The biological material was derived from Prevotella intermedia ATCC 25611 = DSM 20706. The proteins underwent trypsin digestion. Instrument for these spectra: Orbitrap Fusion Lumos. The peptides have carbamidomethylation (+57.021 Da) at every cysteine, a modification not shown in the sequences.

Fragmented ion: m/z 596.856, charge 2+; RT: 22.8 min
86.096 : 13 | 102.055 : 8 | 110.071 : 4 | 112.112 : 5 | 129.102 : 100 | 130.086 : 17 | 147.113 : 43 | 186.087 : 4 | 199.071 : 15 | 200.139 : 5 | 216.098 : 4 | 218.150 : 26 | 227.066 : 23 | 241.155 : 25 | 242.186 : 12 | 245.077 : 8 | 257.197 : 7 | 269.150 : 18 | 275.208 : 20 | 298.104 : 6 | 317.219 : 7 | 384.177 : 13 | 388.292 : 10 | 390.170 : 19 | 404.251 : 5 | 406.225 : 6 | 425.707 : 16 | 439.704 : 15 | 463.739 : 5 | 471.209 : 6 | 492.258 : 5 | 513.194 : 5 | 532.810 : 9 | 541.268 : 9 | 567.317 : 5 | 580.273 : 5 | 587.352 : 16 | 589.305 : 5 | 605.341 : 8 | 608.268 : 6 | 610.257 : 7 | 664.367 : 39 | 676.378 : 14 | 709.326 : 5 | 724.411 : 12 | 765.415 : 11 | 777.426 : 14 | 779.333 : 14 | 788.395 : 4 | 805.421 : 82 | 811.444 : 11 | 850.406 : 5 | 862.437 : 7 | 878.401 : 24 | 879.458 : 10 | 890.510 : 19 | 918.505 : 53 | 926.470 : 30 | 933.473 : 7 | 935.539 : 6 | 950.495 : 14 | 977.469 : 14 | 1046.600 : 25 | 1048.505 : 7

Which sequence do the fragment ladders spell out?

From precursor m/z 596.856 and charge 2+, the neutral mass comes to 1191.697 Da.

y series from the C-terminal end, starting value H2O + H+ (19.018):
y1 147.113: +128.095 = K
y2 275.208: +128.095 = K
y3 388.292: +113.084 = L/I
Difference between MH+ and the last y ion: 804.41 = a gap of unknown composition

b-ion ladder, read starting at the N-terminus, from a single proton (1.007):
b ion 492.258: +491.251 = a gap of unknown composition
b ion 605.341: +113.083 = L/I
b ion 676.378: +71.037 = A
b ion 805.421: +129.043 = E
b ion 918.505: +113.084 = L/I
b ion 1046.600: +128.095 = K
Whole peptide (MH+, less water) minus the last b ion: 128.09 = K

These singly charged ions give only part of the sequence: <gap 491.251>LAELKK. Any L could be I.

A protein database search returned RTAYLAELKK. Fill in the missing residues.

491.251 Da is RTAY, whose residues add up to 491.249.
Its calculated mass is 1191.698 Da, and the precursor gives 1191.697.

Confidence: 99%
Fragment assignments:
129.102	y1-H2O
805.421	b7
918.505	b8
147.113	y1
1046.600	b9
275.208	y2
890.510	a8
130.086	y1-NH3
676.378	b6
777.426	a7
86.096	immonium L/I
388.292	y3
605.341	b5
102.055	immonium E
257.197	y2-H2O
492.258	b4
788.395	b7-NH3